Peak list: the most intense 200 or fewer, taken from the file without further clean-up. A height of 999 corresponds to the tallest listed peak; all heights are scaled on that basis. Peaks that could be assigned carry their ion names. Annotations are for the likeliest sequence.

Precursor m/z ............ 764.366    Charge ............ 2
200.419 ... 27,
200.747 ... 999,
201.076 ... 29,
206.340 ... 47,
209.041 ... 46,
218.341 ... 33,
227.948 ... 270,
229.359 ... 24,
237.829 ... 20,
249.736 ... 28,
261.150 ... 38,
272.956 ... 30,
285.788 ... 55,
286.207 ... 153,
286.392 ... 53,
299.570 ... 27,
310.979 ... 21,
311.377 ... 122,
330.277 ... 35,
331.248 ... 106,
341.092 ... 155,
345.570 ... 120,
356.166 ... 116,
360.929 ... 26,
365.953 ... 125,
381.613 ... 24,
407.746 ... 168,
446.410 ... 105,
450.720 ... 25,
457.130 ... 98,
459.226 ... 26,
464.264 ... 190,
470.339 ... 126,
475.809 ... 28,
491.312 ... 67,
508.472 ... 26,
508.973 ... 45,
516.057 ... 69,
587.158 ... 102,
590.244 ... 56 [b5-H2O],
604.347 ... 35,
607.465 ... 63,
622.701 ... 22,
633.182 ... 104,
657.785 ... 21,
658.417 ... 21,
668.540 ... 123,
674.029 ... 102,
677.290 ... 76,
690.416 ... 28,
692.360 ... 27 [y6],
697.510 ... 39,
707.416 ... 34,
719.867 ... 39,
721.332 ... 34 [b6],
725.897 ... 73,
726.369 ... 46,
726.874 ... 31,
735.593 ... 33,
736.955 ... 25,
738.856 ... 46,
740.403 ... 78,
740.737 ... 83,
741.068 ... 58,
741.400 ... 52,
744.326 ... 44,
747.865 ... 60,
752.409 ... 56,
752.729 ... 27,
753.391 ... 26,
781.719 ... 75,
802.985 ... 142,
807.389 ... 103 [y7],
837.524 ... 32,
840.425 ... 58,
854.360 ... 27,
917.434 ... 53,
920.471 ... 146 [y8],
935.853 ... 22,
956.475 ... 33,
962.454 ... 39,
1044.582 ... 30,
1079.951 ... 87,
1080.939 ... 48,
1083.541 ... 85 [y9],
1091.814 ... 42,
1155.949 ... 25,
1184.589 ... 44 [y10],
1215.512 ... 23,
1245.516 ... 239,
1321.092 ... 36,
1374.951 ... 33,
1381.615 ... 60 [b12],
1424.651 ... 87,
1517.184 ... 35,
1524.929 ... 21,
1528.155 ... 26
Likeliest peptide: DDLTYLDSDMLVK 80%
Precursor neutral mass: 1526.717 Da

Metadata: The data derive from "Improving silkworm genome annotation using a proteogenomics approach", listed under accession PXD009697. The sample analysed here came from Bombyx mori. For digestion, trypsin was used. The mass spectrometer was LTQ Orbitrap.